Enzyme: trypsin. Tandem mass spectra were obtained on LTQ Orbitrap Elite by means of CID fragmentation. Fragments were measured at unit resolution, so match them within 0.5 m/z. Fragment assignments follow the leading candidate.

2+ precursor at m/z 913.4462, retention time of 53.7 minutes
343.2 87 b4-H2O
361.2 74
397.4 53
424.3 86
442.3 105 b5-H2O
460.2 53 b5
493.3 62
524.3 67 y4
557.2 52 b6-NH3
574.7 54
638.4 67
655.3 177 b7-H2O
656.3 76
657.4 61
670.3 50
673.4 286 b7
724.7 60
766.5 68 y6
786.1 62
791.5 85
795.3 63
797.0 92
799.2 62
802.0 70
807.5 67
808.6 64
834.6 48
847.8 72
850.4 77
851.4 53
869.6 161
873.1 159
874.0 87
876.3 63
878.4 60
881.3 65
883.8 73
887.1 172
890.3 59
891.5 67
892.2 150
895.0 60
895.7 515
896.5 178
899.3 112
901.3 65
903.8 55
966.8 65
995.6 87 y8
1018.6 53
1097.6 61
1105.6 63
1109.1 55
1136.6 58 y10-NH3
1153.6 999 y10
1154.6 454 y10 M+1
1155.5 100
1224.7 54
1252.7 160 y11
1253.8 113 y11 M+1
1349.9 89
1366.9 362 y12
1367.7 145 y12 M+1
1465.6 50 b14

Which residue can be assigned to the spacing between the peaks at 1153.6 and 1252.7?
Here the gap is 99.1, a match for valine (V) with its residue mass of 99.1.

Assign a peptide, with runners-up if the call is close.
{"DSGTVNVGTDNIEYTIK": 0.99}